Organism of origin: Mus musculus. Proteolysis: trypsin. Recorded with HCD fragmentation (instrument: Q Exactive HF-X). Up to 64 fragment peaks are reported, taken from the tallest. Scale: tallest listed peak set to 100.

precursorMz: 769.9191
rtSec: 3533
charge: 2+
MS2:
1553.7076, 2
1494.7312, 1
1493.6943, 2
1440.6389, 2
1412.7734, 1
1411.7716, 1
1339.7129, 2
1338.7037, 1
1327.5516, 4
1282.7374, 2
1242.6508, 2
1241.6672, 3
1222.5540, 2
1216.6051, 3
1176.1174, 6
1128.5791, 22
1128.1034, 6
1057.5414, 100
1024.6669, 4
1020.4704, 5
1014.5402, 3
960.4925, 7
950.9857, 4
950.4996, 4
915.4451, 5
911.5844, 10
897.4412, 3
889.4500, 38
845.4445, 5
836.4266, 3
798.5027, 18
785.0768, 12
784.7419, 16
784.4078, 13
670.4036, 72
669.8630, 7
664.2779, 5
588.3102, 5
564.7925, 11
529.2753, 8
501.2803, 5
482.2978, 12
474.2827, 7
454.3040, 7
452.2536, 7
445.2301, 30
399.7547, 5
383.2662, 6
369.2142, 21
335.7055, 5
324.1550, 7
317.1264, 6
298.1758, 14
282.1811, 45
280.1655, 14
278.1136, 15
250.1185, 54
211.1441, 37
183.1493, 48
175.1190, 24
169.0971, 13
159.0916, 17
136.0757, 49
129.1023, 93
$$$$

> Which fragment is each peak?
175.1190 y1
501.2803 y5
588.3102 y6
889.4500 y9
445.2301 y9^2
960.4925 y10
1057.5414 y11
529.2753 y11^2
1128.5791 y12
564.7925 y12^2
1241.6672 y13
669.8630 y14^2
298.1758 b3
482.2978 b5
280.1655 b3-H2O
454.3040 a5
282.1811 internal PIA
369.2142 internal SPIA

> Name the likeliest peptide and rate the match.
LSPIAPAPGFSPSAAR
Assignment confidence: 0.99

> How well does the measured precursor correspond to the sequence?
Error in ppm: -1.1 (calculated m/z 769.9199).

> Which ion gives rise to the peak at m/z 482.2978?
The peak at m/z 482.2978 is b5: the first 5 residues (LSPIA), charge 1+.

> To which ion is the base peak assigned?
m/z 1057.5414: y11, the last 11 residues (PAPGFSPSAAR), charge 1+.